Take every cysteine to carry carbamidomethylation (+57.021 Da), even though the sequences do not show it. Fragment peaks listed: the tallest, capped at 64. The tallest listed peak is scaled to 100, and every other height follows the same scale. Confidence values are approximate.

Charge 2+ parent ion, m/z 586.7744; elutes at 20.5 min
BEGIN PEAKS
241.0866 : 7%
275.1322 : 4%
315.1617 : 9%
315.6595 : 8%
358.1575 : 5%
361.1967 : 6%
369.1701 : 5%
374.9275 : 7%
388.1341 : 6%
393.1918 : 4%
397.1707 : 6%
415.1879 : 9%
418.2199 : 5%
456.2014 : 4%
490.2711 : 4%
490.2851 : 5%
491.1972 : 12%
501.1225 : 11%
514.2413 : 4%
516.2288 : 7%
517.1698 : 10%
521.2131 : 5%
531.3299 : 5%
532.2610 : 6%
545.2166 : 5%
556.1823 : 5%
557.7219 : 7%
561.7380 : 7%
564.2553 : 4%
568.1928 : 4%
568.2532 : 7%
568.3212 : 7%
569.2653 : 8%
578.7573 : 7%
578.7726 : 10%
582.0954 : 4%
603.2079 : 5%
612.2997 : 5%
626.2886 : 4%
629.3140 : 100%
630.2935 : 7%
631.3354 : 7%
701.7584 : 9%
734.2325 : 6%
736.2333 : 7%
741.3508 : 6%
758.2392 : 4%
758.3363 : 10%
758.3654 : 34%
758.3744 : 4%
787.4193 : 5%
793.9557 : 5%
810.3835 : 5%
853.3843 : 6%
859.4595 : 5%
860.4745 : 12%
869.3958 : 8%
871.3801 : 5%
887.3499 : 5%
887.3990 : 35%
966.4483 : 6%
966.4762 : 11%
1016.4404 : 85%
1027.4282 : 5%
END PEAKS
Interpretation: GVEEEPNGWR (0.90)
Modified residues: none
Molecular formula: C50H73N15O18
Calculated monoisotopic mass: 1171.5258 Da
Error: +7.2 ppm
Intensity explained: 49%
Bond coverage: 7 of 9
From protein: S-adenosylmethionine-dependent methyltransferase related protein (flmE, A0A0H3CB26)
Protein positions: 143-152
Taxon: Caulobacter vibrioides
Neutral mass: 1171.534 Da
Order not shown by the fragments: G1-V2, W9-R10
Peaks accounted for: 315.1617 is y5(2+) | 358.1575 is int VEE | 361.1967 is y2 | 388.1341 is int EEE | 397.1707 is b4-H2O | 415.1879 is b4 | 418.2199 is y3 | 532.2610 is y4 | 629.3140 is y5 | 758.3654 is y6 | 869.3958 is y7-H2O | 887.3990 is y7 | 1016.4404 is y8

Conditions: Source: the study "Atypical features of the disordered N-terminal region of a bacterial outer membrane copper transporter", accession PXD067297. Sample origin: Caulobacter vibrioides NA1000. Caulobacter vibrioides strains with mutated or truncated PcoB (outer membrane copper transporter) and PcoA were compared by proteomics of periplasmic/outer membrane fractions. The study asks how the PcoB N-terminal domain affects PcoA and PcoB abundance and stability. Recorded for this sample: strain: NA1000; medium: PYE. Cleaved with trypsin. Mass spectrometer: timsTOF Pro.